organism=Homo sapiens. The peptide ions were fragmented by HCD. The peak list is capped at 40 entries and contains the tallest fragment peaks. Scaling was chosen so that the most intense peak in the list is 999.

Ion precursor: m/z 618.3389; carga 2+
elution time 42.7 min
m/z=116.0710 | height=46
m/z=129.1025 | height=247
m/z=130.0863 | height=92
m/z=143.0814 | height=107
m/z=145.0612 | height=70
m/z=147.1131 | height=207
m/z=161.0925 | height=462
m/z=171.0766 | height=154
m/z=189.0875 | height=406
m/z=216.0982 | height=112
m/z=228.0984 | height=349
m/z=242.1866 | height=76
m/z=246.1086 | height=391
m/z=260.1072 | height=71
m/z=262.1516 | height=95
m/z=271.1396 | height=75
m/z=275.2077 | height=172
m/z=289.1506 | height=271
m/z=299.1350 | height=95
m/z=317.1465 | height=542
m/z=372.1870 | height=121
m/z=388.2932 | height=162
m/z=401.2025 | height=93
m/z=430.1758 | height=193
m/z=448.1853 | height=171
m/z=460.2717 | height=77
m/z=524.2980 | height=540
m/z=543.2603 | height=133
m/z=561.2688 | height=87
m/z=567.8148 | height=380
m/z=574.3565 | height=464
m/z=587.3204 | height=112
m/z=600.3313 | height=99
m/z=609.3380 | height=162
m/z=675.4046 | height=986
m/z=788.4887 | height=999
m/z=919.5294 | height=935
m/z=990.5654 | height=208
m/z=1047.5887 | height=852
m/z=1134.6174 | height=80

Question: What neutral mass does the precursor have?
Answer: The expression (m/z − 1.00728) × 2 evaluates to 1234.663 Da.

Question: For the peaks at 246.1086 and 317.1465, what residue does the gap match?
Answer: The two peaks differ by 71.0379; this matches alanine (A), residue mass 71.0371.

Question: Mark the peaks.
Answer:
mz,ion
147.1131,y(1) +K
275.2077,y(2) +K
388.2932,y(3) +L
574.3565,y(5) +GE
675.4046,y(6) +T
788.4887,y(7) +L
919.5294,y(8) +M
460.2717,y(8)++
990.5654,y(9) +A
1047.5887,y(10) +G
524.2980,y(10)++
1134.6174,y(11) +S
567.8148,y(11)++
189.0875,b(2) +TS
246.1086,b(3) +G
317.1465,b(4) +A
448.1853,b(5) +M
561.2688,b(6) +L
129.1025,y(1)-H2O
130.0863,y(1)-NH3
171.0766,b(2)-H2O
228.0984,b(3)-H2O
299.1350,b(4)-H2O
430.1758,b(5)-H2O
543.2603,b(6)-H2O
161.0925,a(2)
289.1506,a(4)
609.3380,p-H2O++
145.0612,int(SG)
216.0982,int(SGA)
242.1866,int(LK)
260.1072,int(GAM)
401.2025,int(LTGE)

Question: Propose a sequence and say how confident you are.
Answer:
- TSGAMLTGELKK	very strong

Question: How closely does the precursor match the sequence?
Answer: The theoretical value, m/z 618.3368, yields a relative error of +3.3 ppm.